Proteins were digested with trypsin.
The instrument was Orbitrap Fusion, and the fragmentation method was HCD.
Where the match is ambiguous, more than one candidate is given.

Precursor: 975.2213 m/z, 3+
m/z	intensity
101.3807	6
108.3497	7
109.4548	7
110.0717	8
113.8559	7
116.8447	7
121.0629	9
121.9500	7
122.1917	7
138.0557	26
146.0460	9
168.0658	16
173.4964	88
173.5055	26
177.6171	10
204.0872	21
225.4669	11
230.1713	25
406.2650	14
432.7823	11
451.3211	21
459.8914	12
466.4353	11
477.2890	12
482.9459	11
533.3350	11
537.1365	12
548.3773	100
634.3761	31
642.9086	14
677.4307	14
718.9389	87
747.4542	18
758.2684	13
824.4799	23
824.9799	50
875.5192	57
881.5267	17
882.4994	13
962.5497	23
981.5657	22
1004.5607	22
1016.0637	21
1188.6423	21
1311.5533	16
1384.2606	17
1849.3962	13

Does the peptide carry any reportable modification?
Yes. Modification list: a TMTpro tag on the N-terminus, a TMTpro tag on K7 and a TMTpro tag on K18.

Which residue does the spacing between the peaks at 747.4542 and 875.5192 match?
The difference is 128.0650, which corresponds to glutamine (Q), residue mass 128.0586.

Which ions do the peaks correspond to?
ion	m/z
y2	548.3773
b7^2	718.9389
b5	875.5192
b9^2	824.9799
b3	634.3761
y6	962.5497
b6	1004.5607
b12^2	981.5657
y1	451.3211
b16^2	1188.6423
b13-H2O^2	1016.0637
b4	747.4542
b10^2	881.5267
b1	406.2650

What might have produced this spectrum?
[TMTpro]-TVELQEK[TMTpro]PDLAESPTEPK[TMTpro]
ID confidence: 99%

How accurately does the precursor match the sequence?
The calculated m/z comes out at 975.2197, for an error of +1.7 ppm.

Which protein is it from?
Ribosomal RNA-processing protein 7 homolog A (Rrp7a, Q9D1C9), residues 87 to 104.

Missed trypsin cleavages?
None were missed.